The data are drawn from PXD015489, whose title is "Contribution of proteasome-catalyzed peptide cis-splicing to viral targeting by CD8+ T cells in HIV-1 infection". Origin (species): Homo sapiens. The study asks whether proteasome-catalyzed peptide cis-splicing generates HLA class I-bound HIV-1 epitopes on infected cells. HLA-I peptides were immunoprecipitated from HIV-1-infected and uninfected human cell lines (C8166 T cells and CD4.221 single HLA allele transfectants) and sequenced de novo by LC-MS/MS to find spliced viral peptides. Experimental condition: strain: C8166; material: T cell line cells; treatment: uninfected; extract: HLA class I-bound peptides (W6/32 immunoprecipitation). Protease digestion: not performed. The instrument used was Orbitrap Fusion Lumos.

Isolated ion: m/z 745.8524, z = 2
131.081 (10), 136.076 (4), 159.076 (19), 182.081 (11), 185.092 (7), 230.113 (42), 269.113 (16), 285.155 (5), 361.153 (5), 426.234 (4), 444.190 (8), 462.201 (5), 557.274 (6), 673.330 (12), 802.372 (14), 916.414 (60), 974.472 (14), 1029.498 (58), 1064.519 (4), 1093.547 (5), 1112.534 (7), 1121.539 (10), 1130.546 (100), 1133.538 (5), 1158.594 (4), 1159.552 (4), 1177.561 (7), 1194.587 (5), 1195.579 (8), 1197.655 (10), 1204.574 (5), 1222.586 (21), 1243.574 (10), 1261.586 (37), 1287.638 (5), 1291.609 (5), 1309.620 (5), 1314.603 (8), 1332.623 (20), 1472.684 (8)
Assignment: SAAMTLNERFTSY
Conf.: 0.99
Modified residues: none
Chemical formula: C64H99N17O22S
Monoisotopic mass: 1489.6871 Da
Mass error: +2.1 ppm
Matched intensity: 88%
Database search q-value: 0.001
From protein: Bcl-2-associated transcription factor 1 (BCLAF1, Q9NYF8)
Position in protein: 623-635
Observed mass: 1489.690 Da
Residues whose order the peaks leave open: S1-A2
Ions assigned:
  182.081 y1
  269.113 y2
  673.330 y5
  802.372 y6
  916.414 y7
  1029.498 y8
  1130.546 y9
  1261.586 y10
  1332.623 y11
  159.076 b2
  230.113 b3
  361.153 b4
  462.201 b5
  974.472 b9
  1121.539 b10
  1222.586 b11
  1309.620 b12
  1112.534 y9-H2O
  1243.574 y10-H2O
  1314.603 y11-H2O
  444.190 b5-H2O
  557.274 b6-H2O
  1204.574 b11-H2O
  1291.609 b12-H2O
  131.081 a2
  1093.547 a10
  1194.587 a11
  136.076 immonium Y